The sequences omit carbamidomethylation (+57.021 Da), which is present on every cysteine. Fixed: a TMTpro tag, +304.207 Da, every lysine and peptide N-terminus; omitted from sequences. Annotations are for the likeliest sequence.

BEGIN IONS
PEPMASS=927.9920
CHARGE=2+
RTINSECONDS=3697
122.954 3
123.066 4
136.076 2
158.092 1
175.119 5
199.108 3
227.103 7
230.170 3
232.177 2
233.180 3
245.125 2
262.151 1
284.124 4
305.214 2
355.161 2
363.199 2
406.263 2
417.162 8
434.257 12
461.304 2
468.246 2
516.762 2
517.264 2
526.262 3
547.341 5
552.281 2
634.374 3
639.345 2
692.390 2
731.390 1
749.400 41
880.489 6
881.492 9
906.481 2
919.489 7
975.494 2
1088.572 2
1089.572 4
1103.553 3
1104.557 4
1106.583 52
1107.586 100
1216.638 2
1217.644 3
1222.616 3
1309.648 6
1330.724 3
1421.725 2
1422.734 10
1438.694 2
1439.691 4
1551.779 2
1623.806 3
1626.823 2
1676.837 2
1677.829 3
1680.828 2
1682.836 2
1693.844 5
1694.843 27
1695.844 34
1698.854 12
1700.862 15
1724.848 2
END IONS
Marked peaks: 175.119 y1, 262.151 y2, 363.199 y3, 526.262 y4, 639.345 y5, 880.489 y8, 1106.583 y10, 1421.725 y13, 434.257 b1, 547.341 b2, 634.374 b3, 749.400 b4, 975.494 b6, 1103.553 b8, 1216.638 b9, 158.092 y1-NH3, 245.125 y2-NH3, 1088.572 y10-H2O, 731.390 b4-H2O, 406.263 a1, 284.124 internal-PEG, 355.161 internal-PEGA, 468.246 internal-PEGAI, 136.076 imm. Y, 305.214 tag ion, 1104.557 b8 M+1
Sequence: ELSDPEGAIIYTSR [firm]
Molecular formula: C75[13C]7H132N18[15N]2O28 | Intensity explained: 35% | Backbone bonds with an ion: 11 of 13 | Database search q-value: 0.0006 | Protein: Phosphoribosylformylglycinamidine synthase (Pfas, Q5SUR0) | Position in protein: 528-541 | Taxon: Mus musculus | Measured neutral mass: 1853.969 Da | Residues whose order the peaks leave open: P5-E6, G7-A8

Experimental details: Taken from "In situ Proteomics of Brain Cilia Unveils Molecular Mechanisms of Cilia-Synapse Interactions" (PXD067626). Sample organism: Mus musculus. Experimental condition: extract: streptavidin-enriched biotinylated proteins; fraction: fraction 3. Protease for the digest: trypsin. Fragmentation | HCD.